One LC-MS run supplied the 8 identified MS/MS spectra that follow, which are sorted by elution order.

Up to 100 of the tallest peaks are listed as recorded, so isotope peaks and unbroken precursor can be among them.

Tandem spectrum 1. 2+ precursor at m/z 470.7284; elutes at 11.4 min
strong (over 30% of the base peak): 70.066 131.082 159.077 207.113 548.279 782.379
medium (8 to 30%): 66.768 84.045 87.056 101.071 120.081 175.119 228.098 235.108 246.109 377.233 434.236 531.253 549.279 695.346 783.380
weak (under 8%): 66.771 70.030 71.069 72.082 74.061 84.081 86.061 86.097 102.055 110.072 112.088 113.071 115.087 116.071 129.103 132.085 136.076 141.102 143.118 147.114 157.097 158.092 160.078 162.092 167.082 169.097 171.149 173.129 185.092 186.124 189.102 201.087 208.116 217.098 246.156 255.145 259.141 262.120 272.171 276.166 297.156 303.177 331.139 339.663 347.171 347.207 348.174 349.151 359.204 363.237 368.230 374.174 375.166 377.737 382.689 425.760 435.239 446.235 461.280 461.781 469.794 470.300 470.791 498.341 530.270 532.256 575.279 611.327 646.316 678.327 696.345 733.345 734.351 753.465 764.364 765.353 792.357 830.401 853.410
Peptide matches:
- SASFNSATR: 99%
Protein: Lipoprotein (MXAN_0962, Q1DDQ0); Protein's organism: Myxococcus xanthus
Matched peaks: y(1) (175.12) | y(2) (276.17) | y(3) (347.21) | y(4) (434.24) | y(5) (548.28) | y(6) (695.35) | y(7) (782.38) | y(8) (853.41) | b(2) (159.08) | b(3) (246.11) | y(1)-17 (158.09) | y(2)-17 (259.14) | y(5)-18 (530.27) | y(5)-17 (531.25) | y(6)-17 (678.33) | y(6)-17^2+ (339.66) | y(7)-18 (764.36) | y(7)-17 (765.35) | y(7)-18^2+ (382.69) | b(3)-18 (228.10) | b(4)-18 (375.17) | a(2) (131.08) | SF-28 internal (207.11) | SF-18 internal (217.10) | SF internal (235.11) | FN internal (262.12) | SFN-18 internal (331.14) | SFN internal (349.15) | imm(T) (74.06) | imm(N) (87.06) | imm(R-17) (112.09) | imm(F) (120.08) | a(2) isotope (132.09) | b(2) isotope (160.08) | SF-28 internal isotope (208.12) | y(4) isotope (435.24) | y(5)-17 isotope (532.26) | y(5) isotope (549.28) | y(6) isotope (696.35) | y(7) isotope (783.38)

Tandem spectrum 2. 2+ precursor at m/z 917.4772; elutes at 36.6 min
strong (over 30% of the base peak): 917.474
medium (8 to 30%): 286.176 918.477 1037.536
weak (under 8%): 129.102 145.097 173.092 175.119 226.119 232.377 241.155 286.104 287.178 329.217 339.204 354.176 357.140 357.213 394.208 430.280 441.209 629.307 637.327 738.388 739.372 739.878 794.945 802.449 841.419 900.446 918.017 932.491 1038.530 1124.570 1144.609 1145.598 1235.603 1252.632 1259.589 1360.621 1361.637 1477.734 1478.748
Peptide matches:
- TALAPQQSPVAAQTHAGVS: 90%
Protein: Membrane protein (MXAN_1621, Q1DBV0); Protein's organism: Myxococcus xanthus
Matched peaks: y(9) (841.42) | y(11) (1037.54) | y(12) (1124.57) | y(13) (1252.63) | y(15) (1477.73) | y(15)^2+ (739.37) | b(2) (173.09) | b(3) (286.18) | b(4) (357.21) | y(13)-17 (1235.60) | b(4)-18 (339.20) | a(2) (145.10) | a(4) (329.22) | precursor^2+ (917.47) | PQ internal (226.12) | PQQ internal (354.18) | PQQS internal (441.21) | PQQSPV internal (637.33) | b(3) isotope (287.18) | y(15)^2+ isotope (739.88) | y(15) isotope (1478.75)

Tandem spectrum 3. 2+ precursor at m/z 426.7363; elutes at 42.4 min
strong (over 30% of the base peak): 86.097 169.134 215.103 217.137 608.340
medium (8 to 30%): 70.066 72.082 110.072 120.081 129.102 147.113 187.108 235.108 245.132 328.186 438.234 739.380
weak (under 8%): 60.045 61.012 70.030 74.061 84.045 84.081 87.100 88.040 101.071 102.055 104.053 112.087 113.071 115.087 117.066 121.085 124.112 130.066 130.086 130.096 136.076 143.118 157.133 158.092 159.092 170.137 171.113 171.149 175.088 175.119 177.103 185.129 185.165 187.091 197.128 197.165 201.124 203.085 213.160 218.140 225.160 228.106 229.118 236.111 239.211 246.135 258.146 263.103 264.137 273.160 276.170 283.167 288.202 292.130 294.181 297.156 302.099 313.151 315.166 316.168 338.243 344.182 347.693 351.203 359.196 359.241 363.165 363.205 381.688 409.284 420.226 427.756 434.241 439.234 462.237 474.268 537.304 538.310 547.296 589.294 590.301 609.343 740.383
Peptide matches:
- LMAVSGFK: 99%
Protein: Alpha-2-macroglobulin (MXAN_2974, Q1D840); Protein's organism: Myxococcus xanthus
Matched peaks: y(1) (147.11) | y(2) (294.18) | y(3) (351.20) | y(4) (438.23) | y(5) (537.30) | y(6) (608.34) | y(7) (739.38) | b(2) (245.13) | b(3) (316.17) | y(1)-18 (129.10) | y(1)-17 (130.09) | y(2)-18 (276.17) | y(4)-18 (420.23) | a(2) (217.14) | AV-28 internal (143.12) | AV internal (171.11) | MA-28 internal (175.09) | VS internal (187.11) | MA internal (203.09) | AVS internal (258.15) | SGF internal (292.13) | AVSG internal (315.17) | imm(S) (60.05) | imm(V) (72.08) | imm(K-17) (84.08) | imm(L/I) (86.10) | imm(M) (104.05) | imm(F) (120.08) | imm(L/I) isotope (87.10) | imm(F) isotope (121.09) | a(2) isotope (218.14) | b(2) isotope (246.14) | y(4) isotope (439.23) | y(5) isotope (538.31) | y(6) isotope (609.34) | y(7) isotope (740.38)

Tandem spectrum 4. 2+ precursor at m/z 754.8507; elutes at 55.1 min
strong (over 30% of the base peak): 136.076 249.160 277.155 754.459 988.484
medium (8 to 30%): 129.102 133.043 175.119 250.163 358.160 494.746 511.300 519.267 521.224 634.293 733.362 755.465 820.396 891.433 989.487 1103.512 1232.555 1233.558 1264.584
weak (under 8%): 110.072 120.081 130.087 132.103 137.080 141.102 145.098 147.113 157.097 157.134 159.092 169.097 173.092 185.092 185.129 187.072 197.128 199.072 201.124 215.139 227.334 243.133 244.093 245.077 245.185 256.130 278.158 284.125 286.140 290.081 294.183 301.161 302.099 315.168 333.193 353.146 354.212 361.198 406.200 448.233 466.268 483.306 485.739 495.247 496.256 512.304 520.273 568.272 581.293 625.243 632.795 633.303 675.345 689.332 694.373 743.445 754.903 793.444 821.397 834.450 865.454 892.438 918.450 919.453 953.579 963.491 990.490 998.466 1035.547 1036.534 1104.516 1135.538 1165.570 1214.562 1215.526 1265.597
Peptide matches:
- YLEDPASVDASWR: 90%
Protein: oxoglutarate dehydrogenase (succinyl-transferring) (sucA, Q1CZK3); Protein's organism: Myxococcus xanthus
Matched peaks: y(1) (175.12) | y(2) (361.20) | y(3) (448.23) | y(4) (519.27) | y(5) (634.29) | y(6) (733.36) | y(7) (820.40) | y(8) (891.43) | y(9) (988.48) | y(9)^2+ (494.75) | y(10) (1103.51) | y(11) (1232.56) | b(2) (277.16) | b(3) (406.20) | b(4) (521.22) | y(9)-18^2+ (485.74) | y(11)-17 (1215.53) | a(2) (249.16) | PA-28 internal (141.10) | PA internal (169.10) | DA internal (187.07) | LE-28 internal (215.14) | LE internal (243.13) | ED internal (245.08) | PAS internal (256.13) | DPA internal (284.13) | VDA internal (286.14) | LED internal (358.16) | imm(Y) (136.08) | imm(W) (159.09) | imm(Y) isotope (137.08) | a(2) isotope (250.16) | b(2) isotope (278.16) | y(9)^2+ isotope (495.25) | y(4) isotope (520.27) | y(7) isotope (821.40) | y(8) isotope (892.44) | y(9) isotope (989.49) | y(9) 2nd isotope (990.49) | y(10) isotope (1104.52) | y(11) isotope (1233.56)

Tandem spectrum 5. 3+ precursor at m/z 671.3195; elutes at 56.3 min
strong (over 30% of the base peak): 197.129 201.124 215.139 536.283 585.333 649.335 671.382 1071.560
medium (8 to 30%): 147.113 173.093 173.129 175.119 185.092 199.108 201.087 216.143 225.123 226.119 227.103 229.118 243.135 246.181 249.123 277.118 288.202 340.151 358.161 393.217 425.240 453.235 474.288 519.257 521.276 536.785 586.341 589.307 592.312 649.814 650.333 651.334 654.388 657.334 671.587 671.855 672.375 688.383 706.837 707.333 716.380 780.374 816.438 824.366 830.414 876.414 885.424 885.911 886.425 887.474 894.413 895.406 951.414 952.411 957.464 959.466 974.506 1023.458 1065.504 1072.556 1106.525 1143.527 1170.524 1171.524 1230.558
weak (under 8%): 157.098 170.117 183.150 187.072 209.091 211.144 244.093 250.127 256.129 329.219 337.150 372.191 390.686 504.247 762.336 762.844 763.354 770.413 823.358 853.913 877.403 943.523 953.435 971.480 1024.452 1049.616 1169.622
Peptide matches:
- EIDLENKFENMGAQM[+15.9949]VK: 99%
Protein: Chaperonin GroEL 1 (groEL1, Q1D3Y5); Protein's organism: Myxococcus xanthus
Matched peaks: y(1) (147.11) | y(2) (246.18) | y(3) (393.22) | y(4) (521.28) | y(5) (592.31) | y(6) (649.34) | y(7) (780.37) | y(8) (894.41) | y(9) (1023.46) | y(10) (1170.52) | y(11)^2+ (649.81) | y(12)^2+ (706.84) | b(2) (243.14) | b(3) (358.16) | y(3)-64 (329.22) | y(4)-17 (504.25) | y(6)-64 (585.33) | y(7)-64 (716.38) | y(8)-64 (830.41) | y(9)-64 (959.47) | y(10)-64 (1106.53) | y(13)-17^2+ (762.84) | y(15)-18^2+ (876.41) | b(2)-18 (225.12) | b(3)-18 (340.15) | b(4)-18 (453.24) | b(8)-18 (971.48) | a(2) (215.14) | ENK internal (372.19) | ENKF internal (519.26) | a(2) isotope (216.14) | y(6)-64 isotope (586.34) | y(6) isotope (650.33) | y(6) 2nd isotope (651.33) | y(12)^2+ isotope (707.33) | y(9) isotope (1024.45) | y(10) isotope (1171.52)

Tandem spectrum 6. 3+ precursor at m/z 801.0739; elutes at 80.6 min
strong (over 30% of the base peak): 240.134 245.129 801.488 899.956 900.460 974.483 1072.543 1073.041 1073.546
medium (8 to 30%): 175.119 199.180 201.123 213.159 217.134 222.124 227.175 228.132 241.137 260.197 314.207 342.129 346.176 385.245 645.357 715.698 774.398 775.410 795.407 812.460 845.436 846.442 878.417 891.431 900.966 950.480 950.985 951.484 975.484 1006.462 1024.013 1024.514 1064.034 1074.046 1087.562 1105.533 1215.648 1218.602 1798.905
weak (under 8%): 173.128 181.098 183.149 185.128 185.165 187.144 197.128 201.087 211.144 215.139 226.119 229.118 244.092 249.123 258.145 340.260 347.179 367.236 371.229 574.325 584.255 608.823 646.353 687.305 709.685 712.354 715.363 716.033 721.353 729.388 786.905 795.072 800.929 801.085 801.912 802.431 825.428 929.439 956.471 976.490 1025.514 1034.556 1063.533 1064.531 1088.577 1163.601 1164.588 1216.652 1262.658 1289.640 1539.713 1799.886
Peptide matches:
- EKPFTPEDLEKIEAEANAELK: 99%
Protein: Threonine--tRNA ligase (thrS, Q1D6E3); Protein's organism: Myxococcus xanthus
Matched peaks: y(2) (260.20) | y(5) (574.33) | y(6) (645.36) | y(7) (774.40) | y(8) (845.44) | y(9) (974.48) | y(10) (1087.56) | y(11) (1215.65) | y(13)^2+ (729.39) | y(14)^2+ (786.91) | y(16) (1798.91) | y(16)^2+ (899.96) | y(17)^2+ (950.48) | y(18)^2+ (1024.01) | y(19)^2+ (1072.54) | y(19)^3+ (715.36) | b(2) (258.15) | y(3)-18 (371.23) | y(9)-18 (956.47) | y(19)-18^2+ (1063.53) | y(19)-17^2+ (1064.03) | b(2)-18 (240.13) | precursor-18^3+ (795.07) | precursor-17^3+ (795.41) | EA internal (201.09) | DL-28 internal (201.12) | PF-28 internal (217.13) | DL internal (229.12) | PF internal (245.13) | FT internal (249.12) | PED internal (342.13) | PFT internal (346.18) | PEDLE internal (584.26) | PEDLEK internal (712.35) | b(2)-18 isotope (241.14) | PFT internal isotope (347.18) | y(19)^3+ isotope (715.70) | y(19)^3+ 2nd isotope (716.03) | y(8) isotope (846.44) | y(16)^2+ isotope (900.46) | y(16)^2+ 2nd isotope (900.97) | y(17)^2+ isotope (950.99) | y(17)^2+ 2nd isotope (951.48) | y(9) isotope (975.48) | y(9) 2nd isotope (976.49) | y(18)^2+ isotope (1024.51) | y(19)-17^2+ isotope (1064.53) | y(19)^2+ isotope (1073.04) | y(19)^2+ 2nd isotope (1073.55) | y(19)^2+ 3rd isotope (1074.05) | y(11) isotope (1216.65)

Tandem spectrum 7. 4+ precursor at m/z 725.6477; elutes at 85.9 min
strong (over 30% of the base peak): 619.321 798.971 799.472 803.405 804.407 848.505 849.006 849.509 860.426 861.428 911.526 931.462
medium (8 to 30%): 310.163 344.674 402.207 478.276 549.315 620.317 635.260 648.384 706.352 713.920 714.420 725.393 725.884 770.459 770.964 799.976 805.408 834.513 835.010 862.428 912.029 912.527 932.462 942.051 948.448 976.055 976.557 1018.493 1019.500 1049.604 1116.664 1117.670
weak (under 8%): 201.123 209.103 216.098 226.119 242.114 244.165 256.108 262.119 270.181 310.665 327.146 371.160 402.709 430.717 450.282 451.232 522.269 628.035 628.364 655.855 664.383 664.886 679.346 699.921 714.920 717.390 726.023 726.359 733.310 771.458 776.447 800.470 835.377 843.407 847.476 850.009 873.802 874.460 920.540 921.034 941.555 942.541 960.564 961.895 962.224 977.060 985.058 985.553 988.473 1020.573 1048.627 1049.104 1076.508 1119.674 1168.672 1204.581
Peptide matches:
- VGLAHAVQALRPGGVLGVWSAGPSPAFER: 99%
Protein: Spermidine synthase (MXAN_5093, Q1D276); Protein's organism: Myxococcus xanthus
Matched peaks: y(3) (451.23) | y(3)^2+ (226.12) | y(4) (522.27) | y(5) (619.32) | y(5)^2+ (310.16) | y(6) (706.35) | y(7) (803.41) | y(7)^2+ (402.21) | y(8) (860.43) | y(8)^2+ (430.72) | y(9) (931.46) | y(10) (1018.49) | y(11) (1204.58) | b(3) (270.18) | b(5) (478.28) | b(6) (549.32) | b(7) (648.38) | b(8) (776.45) | b(9) (847.48) | b(10) (960.56) | b(11) (1116.66) | b(14)^2+ (664.38) | b(15)^2+ (713.92) | b(16)^2+ (770.46) | b(17)^2+ (798.97) | b(18)^2+ (848.51) | b(19)^2+ (941.56) | b(19)^3+ (628.04) | b(20)^2+ (985.06) | b(21)^2+ (1020.57) | b(22)^2+ (1049.10) | y(6)-18^2+ (344.67) | y(8)-17 (843.41) | b(10)-18 (942.54) | b(20)-18^2+ (976.06) | a(5) (450.28) | AH internal (209.10) | SAG internal (216.10) | GPS internal (242.11) | y(5)^2+ isotope (310.67) | y(7)^2+ isotope (402.71) | b(19)^3+ isotope (628.36) | b(14)^2+ isotope (664.89) | b(15)^2+ isotope (714.42) | b(15)^2+ 2nd isotope (714.92) | b(16)^2+ isotope (770.96) | b(17)^2+ isotope (799.47) | b(17)^2+ 2nd isotope (799.98) | y(7) isotope (804.41) | y(7) 2nd isotope (805.41) | b(18)^2+ isotope (849.01) | b(18)^2+ 2nd isotope (849.51) | b(18)^2+ 3rd isotope (850.01) | y(8) isotope (861.43) | y(8) 2nd isotope (862.43) | y(9) isotope (932.46) | b(19)^2+ isotope (942.05) | b(20)-18^2+ isotope (976.56) | b(20)-18^2+ 2nd isotope (977.06) | b(20)^2+ isotope (985.55) | y(10) isotope (1019.50) | b(22)^2+ isotope (1049.60) | b(11) isotope (1117.67)

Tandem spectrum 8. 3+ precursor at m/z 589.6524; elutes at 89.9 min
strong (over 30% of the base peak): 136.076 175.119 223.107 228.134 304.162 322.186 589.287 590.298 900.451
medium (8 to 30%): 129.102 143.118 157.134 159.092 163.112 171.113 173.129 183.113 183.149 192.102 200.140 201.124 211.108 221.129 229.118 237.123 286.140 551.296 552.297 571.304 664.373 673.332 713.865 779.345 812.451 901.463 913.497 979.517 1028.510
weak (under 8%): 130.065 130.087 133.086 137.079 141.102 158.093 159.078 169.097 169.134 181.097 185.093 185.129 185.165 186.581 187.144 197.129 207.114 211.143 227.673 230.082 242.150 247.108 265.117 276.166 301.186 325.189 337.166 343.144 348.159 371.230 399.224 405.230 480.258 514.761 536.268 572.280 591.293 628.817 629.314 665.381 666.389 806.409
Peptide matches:
- LNLGLDLQGGIHMVMR: 99%
Protein: Protein translocase subunit SecD (secD, Q1D3B6); Protein's organism: Myxococcus xanthus
Matched peaks: y(1) (175.12) | y(3) (405.23) | y(4) (536.27) | y(5) (673.33) | y(5)^2+ (337.17) | y(8) (900.45) | y(9) (1028.51) | y(9)^2+ (514.76) | y(10)^2+ (571.30) | y(11)^2+ (628.82) | y(13)^2+ (713.87) | b(2) (228.13) | y(1)-17 (158.09) | b(2)-17 (211.11) | a(2) (200.14) | GLD internal (286.14) | LGLD internal (399.22) | y(11)^2+ isotope (629.31)

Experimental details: This sample is of Myxococcus xanthus DK 1622 origin. Experimental condition: strain: DK1622 derivative. The digestion used trypsin. Spectra from Q Exactive.